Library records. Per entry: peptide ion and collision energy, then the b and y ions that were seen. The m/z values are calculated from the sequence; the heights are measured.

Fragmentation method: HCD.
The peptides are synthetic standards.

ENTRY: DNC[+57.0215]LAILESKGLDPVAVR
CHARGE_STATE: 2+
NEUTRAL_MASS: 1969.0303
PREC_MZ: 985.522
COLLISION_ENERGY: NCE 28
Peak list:
mz:175.119 int:0.089 (y1)
mz:230.077 int:0.015 (b2)
mz:274.187 int:0.016 (y2)
mz:345.224 int:0.042 (y3)
mz:390.108 int:0.157 (b3)
mz:503.192 int:0.103 (b4)
mz:541.346 int:1.000 (y5)
mz:574.229 int:0.275 (b5)
mz:642.370 int:0.025 (y12(2+))
mz:656.373 int:0.081 (y6)
mz:687.313 int:0.160 (b6)
mz:698.912 int:0.061 (y13(2+))
mz:734.430 int:0.062 (y14(2+))
mz:769.457 int:0.034 (y7)
mz:790.972 int:0.034 (y15(2+))
mz:800.397 int:0.075 (b7)
mz:826.478 int:0.296 (y8)
mz:870.987 int:0.059 (y16(2+))
mz:928.009 int:0.131 (y17(2+))
mz:929.440 int:0.059 (b8)
mz:954.573 int:0.081 (y9)
mz:1016.472 int:0.033 (b9)
mz:1041.605 int:0.235 (y10)
mz:1144.567 int:0.008 (b10)
mz:1170.648 int:0.241 (y11)
mz:1201.588 int:0.023 (b11)
mz:1283.732 int:0.293 (y12)
mz:1314.672 int:0.040 (b12)
mz:1396.816 int:0.100 (y13)
mz:1429.699 int:0.249 (b13)
mz:1467.853 int:0.076 (y14)

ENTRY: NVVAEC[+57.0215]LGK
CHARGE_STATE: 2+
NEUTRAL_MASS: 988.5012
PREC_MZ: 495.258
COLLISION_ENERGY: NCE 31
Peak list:
mz:147.113 int:0.028 (y1)
mz:204.134 int:0.093 (y2)
mz:214.119 int:0.416 (b2)
mz:313.187 int:0.086 (b3)
mz:317.218 int:0.112 (y3)
mz:388.702 int:0.005 (y7(2+))
mz:477.249 int:0.172 (y4)
mz:606.292 int:0.157 (y5)
mz:677.329 int:0.552 (y6)
mz:776.397 int:1.000 (y7)
mz:786.381 int:0.016 (b7)
mz:875.466 int:0.029 (y8)

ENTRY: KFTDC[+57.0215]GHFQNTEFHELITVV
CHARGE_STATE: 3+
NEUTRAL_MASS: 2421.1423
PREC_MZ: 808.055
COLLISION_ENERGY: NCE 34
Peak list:
mz:118.086 int:0.634 (y1)
mz:217.155 int:0.358 (y2)
mz:276.171 int:0.186 (b2)
mz:377.218 int:0.142 (b3)
mz:423.682 int:0.294 (b7(2+))
mz:492.245 int:0.342 (b4)
mz:561.245 int:0.230 (b9(2+))
mz:618.267 int:0.173 (b10(2+))
mz:733.312 int:0.661 (b12(2+))
mz:806.846 int:1.000 (b13(2+))
mz:846.356 int:0.192 (b7)
mz:875.376 int:0.570 (b14(2+))
mz:939.897 int:0.815 (b15(2+))
mz:993.425 int:0.197 (b8)
mz:996.439 int:0.345 (b16(2+))

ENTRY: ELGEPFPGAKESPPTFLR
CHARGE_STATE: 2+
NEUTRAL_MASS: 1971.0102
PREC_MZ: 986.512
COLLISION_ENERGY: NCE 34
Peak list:
mz:175.119 int:0.120 (y1)
mz:243.134 int:0.075 (b2)
mz:288.203 int:0.019 (y2)
mz:300.155 int:0.106 (b3)
mz:429.198 int:0.075 (b4)
mz:435.271 int:0.022 (y3)
mz:537.801 int:0.017 (y9(2+))
mz:573.319 int:0.044 (y10(2+))
mz:601.830 int:0.050 (y11(2+))
mz:633.372 int:0.048 (y5)
mz:650.356 int:0.884 (y12(2+))
mz:673.319 int:0.038 (b6)
mz:723.891 int:0.108 (y13(2+))
mz:730.425 int:0.403 (y6)
mz:772.417 int:0.314 (y14(2+))
mz:817.457 int:0.418 (y7)
mz:865.449 int:0.070 (y16(2+))
mz:898.430 int:0.015 (b9)
mz:946.499 int:0.340 (y8)
mz:1074.594 int:0.218 (y9)
mz:1145.631 int:0.076 (y10)
mz:1202.653 int:0.183 (y11)
mz:1299.706 int:1.000 (y12)
mz:1446.774 int:0.132 (y13)
mz:1543.827 int:0.378 (y14)
mz:1729.891 int:0.026 (y16)

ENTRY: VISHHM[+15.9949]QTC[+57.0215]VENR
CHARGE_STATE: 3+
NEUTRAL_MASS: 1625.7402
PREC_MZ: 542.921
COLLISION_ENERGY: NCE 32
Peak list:
mz:175.119 int:0.056 (y1)
mz:213.160 int:0.221 (b2)
mz:259.140 int:0.012 (y4(2+))
mz:289.162 int:0.223 (y2)
mz:300.192 int:0.016 (b3)
mz:339.155 int:0.036 (y5(2+))
mz:361.176 int:0.012 (b6(2+))
mz:389.679 int:0.022 (y6(2+))
mz:418.204 int:0.222 (y3)
mz:425.205 int:0.067 (b7(2+))
mz:437.251 int:0.029 (b4)
mz:453.709 int:0.022 (y7(2+))
mz:475.729 int:0.063 (b8(2+))
mz:517.273 int:0.242 (y4)
mz:527.226 int:0.034 (y8(2+))
mz:555.745 int:0.042 (b9(2+))
mz:574.310 int:0.060 (b5)
mz:595.756 int:0.488 (y9(2+))
mz:664.285 int:0.193 (y10(2+))
mz:669.800 int:0.016 (b11(2+))
mz:677.304 int:0.343 (y5)
mz:707.801 int:1.000 (y11(2+))
mz:721.345 int:0.030 (b6)
mz:764.343 int:0.268 (y12(2+))
mz:778.351 int:0.256 (y6)
mz:849.404 int:0.017 (b7)
mz:906.410 int:0.161 (y7)
mz:950.451 int:0.013 (b8)
mz:1053.445 int:0.099 (y8)
mz:1110.482 int:0.011 (b9)
mz:1190.504 int:0.097 (y9)

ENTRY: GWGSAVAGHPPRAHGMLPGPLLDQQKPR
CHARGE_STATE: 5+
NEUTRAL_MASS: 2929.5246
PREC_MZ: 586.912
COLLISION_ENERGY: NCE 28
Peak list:
mz:175.119 int:0.062 (y1)
mz:244.108 int:0.410 (b2)
mz:272.172 int:0.147 (y2)
mz:386.209 int:0.067 (y6(2+))
mz:400.267 int:0.070 (y3)
mz:416.907 int:0.031 (y11(3+))
mz:442.751 int:0.076 (y7(2+))
mz:528.325 int:0.068 (y4)
mz:547.819 int:0.117 (y9(2+))
mz:558.267 int:0.034 (b6)
mz:576.330 int:0.084 (y10(2+))
mz:586.654 int:0.116 (y16(3+))
mz:587.299 int:1.000 (b12(2+))
mz:624.857 int:0.378 (y11(2+))
mz:629.304 int:0.045 (b7)
mz:645.325 int:0.025 (b20(3+))
mz:656.384 int:0.119 (y5)
mz:671.039 int:0.023 (y18(3+))
mz:683.020 int:0.020 (b21(3+))
mz:703.390 int:0.332 (y19(3+))
mz:749.076 int:0.051 (y20(3+))
mz:768.083 int:0.103 (y21(3+))
mz:771.411 int:0.272 (y6)
mz:775.430 int:0.024 (y14(2+))
mz:785.378 int:0.029 (b16(2+))
mz:791.762 int:0.176 (y22(3+))
mz:844.429 int:0.021 (b25(3+))
mz:884.495 int:0.134 (y7)
mz:918.957 int:0.030 (b19(2+))
mz:997.579 int:0.039 (y8)
mz:1054.581 int:0.064 (y19(2+))
mz:1094.632 int:0.029 (y9)
mz:1151.653 int:0.029 (y10)
mz:1248.706 int:0.068 (y11)

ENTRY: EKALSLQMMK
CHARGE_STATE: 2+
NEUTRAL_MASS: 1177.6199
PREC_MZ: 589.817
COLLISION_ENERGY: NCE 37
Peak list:
mz:147.113 int:0.503 (y1)
mz:258.145 int:0.257 (b2)
mz:278.153 int:0.477 (y2)
mz:329.182 int:1.000 (b3)
mz:409.194 int:0.649 (y3)
mz:442.266 int:0.134 (b4)
mz:525.296 int:0.118 (y9(2+))
mz:529.298 int:0.017 (b5)
mz:537.252 int:0.343 (y4)
mz:650.336 int:0.280 (y5)
mz:737.368 int:0.879 (y6)
mz:770.441 int:0.046 (b7)
mz:850.453 int:0.487 (y7)
mz:901.481 int:0.024 (b8)
mz:921.490 int:0.822 (y8)